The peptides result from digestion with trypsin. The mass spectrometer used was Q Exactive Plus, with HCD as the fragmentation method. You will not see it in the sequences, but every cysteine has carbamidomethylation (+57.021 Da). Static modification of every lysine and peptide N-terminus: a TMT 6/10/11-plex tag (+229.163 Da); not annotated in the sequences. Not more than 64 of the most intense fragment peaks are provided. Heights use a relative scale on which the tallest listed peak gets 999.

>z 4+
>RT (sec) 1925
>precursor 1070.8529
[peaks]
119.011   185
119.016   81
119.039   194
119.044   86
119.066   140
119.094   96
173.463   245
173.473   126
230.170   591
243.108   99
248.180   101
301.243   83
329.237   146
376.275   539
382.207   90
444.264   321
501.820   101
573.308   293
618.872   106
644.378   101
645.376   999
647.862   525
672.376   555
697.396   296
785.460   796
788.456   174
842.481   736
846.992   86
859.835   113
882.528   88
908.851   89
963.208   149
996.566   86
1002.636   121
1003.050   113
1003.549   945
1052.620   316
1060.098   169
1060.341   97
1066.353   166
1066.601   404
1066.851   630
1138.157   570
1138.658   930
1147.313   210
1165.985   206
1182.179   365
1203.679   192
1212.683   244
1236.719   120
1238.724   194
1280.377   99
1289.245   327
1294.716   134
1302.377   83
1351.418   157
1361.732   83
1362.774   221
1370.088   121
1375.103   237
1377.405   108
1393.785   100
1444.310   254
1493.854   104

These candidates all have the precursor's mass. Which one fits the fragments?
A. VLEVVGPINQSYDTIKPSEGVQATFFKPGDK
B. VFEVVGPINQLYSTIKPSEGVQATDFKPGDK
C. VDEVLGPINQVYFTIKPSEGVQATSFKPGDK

Answer: C
Compare the matched b and y ions: 8 for A, 7 for B and 31 for C.

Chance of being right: 99%
Annotation: y4 (645.376), y15(2+) (1003.549), b16(2+) iso1 (1138.658), b5 (785.460), b6 (842.481), precursor-17(4+) iso1 (1066.851), intact tag (230.170), b16(2+) (1138.157), b4 (672.376), y1 (376.275), precursor-17(4+) (1066.601), y16(2+) (1182.179), y18(2+) (1289.245), b2 (444.264), b8 (1052.620), b3 (573.308), y20(2+) (1444.310), b27(3+) (1212.683), y19(2+) (1362.774), y26(3+) (1165.985), y17(2+) (1238.724), y27(3+) (1203.679), y16(3+) (788.456), precursor-18(4+) (1066.353), y20(3+) (963.208), b1 (329.237), b10 (1294.716), y5 (1002.636), y18(3+) (859.835), y7(2+) (618.872), y21(2+) (1493.854), a4 (644.378), y5(2+) (501.820), b11 (1393.785), internal NQ (243.108), internal GPIN (382.207), y19(3+) (908.851), y12(2+) (846.992), b30(3+) (1302.377), a1 (301.243)